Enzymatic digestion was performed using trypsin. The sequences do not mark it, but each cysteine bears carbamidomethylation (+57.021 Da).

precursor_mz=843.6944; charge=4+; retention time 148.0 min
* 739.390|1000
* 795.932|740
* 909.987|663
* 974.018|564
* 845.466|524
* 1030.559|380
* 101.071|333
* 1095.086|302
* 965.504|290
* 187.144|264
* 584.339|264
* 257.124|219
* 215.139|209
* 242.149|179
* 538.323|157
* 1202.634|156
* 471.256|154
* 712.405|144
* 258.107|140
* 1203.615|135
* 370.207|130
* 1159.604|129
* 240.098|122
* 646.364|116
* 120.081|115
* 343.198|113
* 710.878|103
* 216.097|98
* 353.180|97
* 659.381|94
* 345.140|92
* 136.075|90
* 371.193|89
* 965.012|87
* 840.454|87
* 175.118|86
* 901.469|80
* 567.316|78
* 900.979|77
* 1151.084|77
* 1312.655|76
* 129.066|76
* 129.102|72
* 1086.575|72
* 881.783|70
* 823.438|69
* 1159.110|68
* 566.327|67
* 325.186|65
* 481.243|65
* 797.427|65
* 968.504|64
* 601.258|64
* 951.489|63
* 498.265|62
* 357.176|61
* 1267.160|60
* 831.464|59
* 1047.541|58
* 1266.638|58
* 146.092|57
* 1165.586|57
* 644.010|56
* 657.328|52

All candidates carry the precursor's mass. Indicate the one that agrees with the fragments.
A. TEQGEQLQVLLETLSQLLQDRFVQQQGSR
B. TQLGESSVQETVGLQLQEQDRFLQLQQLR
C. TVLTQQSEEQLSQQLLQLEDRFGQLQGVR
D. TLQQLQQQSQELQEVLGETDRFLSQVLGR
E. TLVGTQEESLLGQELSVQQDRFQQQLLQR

Candidate D, TLQQLQQQSQELQEVLGETDRFLSQVLGR.

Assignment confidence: 99%
Ion assignments: y(1) at 175.118, y(6) at 659.381, y(9)++ at 538.323, y(11)++ at 646.364, y(12)++ at 710.878, y(13)++ at 739.390, y(14)++ at 795.932, y(15)++ at 845.466, y(16)++ at 909.987, y(17)++ at 974.018, y(18)++ at 1030.559, y(19)++ at 1095.086, y(20)++ at 1159.110, y(21)++ at 1202.634, b(2) at 215.139, b(3) at 343.198, b(4) at 471.256, b(5) at 584.339, b(6) at 712.405, b(7) at 840.454, b(8) at 968.504, b(11) at 1312.655, y(16)-H2O++ at 900.979, y(16)-NH3++ at 901.469, y(17)-H2O++ at 965.012, y(17)-NH3++ at 965.504, y(19)-NH3++ at 1086.575, b(3)-H2O at 325.186, b(5)-H2O at 566.327, b(5)-NH3 at 567.316, b(7)-NH3 at 823.438, b(8)-NH3 at 951.489, b(10)-H2O at 1165.586, a(2) at 187.144, internal QS at 216.097, internal QE-H2O at 240.098, internal LQ at 242.149, internal QQ at 257.124, internal QE at 258.107, internal SQE at 345.140, internal QEL-H2O at 353.180, internal QEV at 357.176, internal LQQ at 370.207, internal QEL at 371.193, internal QQLQ at 498.265, imm Q at 101.071, imm F at 120.081, y(20)++ isotope at 1159.604